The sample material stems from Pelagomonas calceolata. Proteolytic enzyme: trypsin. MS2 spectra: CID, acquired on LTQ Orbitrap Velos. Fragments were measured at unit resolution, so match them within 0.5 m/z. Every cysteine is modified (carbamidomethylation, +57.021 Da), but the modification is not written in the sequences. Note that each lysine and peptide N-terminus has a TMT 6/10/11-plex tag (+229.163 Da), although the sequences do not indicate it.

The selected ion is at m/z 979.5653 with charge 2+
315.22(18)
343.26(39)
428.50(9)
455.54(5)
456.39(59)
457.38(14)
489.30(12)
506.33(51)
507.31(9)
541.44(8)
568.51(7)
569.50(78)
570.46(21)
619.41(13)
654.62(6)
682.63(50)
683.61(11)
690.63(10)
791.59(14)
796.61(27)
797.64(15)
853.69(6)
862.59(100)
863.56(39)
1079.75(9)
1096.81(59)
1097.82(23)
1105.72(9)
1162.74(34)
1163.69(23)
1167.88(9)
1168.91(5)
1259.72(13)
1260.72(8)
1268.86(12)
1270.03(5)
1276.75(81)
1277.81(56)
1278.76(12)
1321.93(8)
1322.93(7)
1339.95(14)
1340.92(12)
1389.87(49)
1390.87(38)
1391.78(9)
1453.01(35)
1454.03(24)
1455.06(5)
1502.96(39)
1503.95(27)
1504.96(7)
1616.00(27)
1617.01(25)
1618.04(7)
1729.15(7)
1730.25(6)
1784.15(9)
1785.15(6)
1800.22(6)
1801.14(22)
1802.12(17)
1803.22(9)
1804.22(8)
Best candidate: LLLINGQDATALPYAR [99%]
Molecular formula: C86[13C]4H149N22[15N]O25
Precursor error: -2.0 ppm
Matched intensity: 89%
Bond coverage: 12 of 15
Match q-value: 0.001
Precursor neutral mass: 1957.116 Da
Fragment annotation:
315.22(18) none
343.26(39) b1
428.50(9) a2
455.54(5) none
456.39(59) b2
457.38(14) b2 M+1
489.30(12) y9++ or y4-NH3
506.33(51) y4
507.31(9) y4 M+1
541.44(8) a3
568.51(7) none
569.50(78) b3
570.46(21) b3 M+1
619.41(13) y5
654.62(6) a4
682.63(50) b4
683.61(11) b4 M+1
690.63(10) y6
791.59(14) y7
796.61(27) b5
797.64(15) b5 M+1
853.69(6) b6
862.59(100) y8
863.56(39) y8 M+1
1079.75(9) b8-NH3
1096.81(59) b8
1097.82(23) b8 M+1
1105.72(9) y10
1162.74(34) y11
1163.69(23) y11 M+1
1167.88(9) b9
1168.91(5) b9 M+1
1259.72(13) y12-NH3
1260.72(8) y12-NH3 M+1
1268.86(12) b10
1270.03(5) b10 M+1
1276.75(81) y12
1277.81(56) y12 M+1
1278.76(12) none
1321.93(8) b11-H2O
1322.93(7) none
1339.95(14) b11
1340.92(12) b11 M+1
1389.87(49) y13
1390.87(38) y13 M+1
1391.78(9) none
1453.01(35) b12
1454.03(24) b12 M+1
1455.06(5) none
1502.96(39) y14
1503.95(27) y14 M+1
1504.96(7) none
1616.00(27) y15
1617.01(25) y15 M+1
1618.04(7) none
1729.15(7) none
1730.25(6) none
1784.15(9) b15
1785.15(6) b15 M+1
1800.22(6) none
1801.14(22) none
1802.12(17) none
1803.22(9) none
1804.22(8) none